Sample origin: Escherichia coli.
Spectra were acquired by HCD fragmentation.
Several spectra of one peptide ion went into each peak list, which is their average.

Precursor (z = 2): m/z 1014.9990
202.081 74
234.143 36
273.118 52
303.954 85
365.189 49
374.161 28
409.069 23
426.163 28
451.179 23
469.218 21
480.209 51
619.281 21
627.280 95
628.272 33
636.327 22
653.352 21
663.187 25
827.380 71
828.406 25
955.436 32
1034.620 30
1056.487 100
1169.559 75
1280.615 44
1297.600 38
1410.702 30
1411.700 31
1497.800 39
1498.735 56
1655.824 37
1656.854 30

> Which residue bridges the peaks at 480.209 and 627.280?
Between the peaks lies a gap of 147.071, matching phenylalanine (F), for which the residue mass is 147.068.

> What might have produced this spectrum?
SNATSASLQLTQSIFDMSK - high

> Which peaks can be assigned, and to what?
1056.487  y9
627.280  y5
1169.559  y10
202.081  b2
827.380  y7
273.118  b3
480.209  y4
365.189  y3
1280.615  y11-NH3
1497.800  y13
1297.600  y11
1655.824  y15
234.143  y2
955.436  y8
1411.700  y12 M+1
1410.702  y12
1656.854  y15 M+1
374.161  b4
828.406  y15++
619.281  b7

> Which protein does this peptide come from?
Outer membrane protein TolC (tolC, P02930), residues 84 to 102.

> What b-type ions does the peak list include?
b2, b3, b4 and b7.

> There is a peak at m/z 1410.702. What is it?
You are looking at y12 at m/z 1410.702, which corresponds to the last 12 residues (LQLTQSIFDMSK), charge 1+.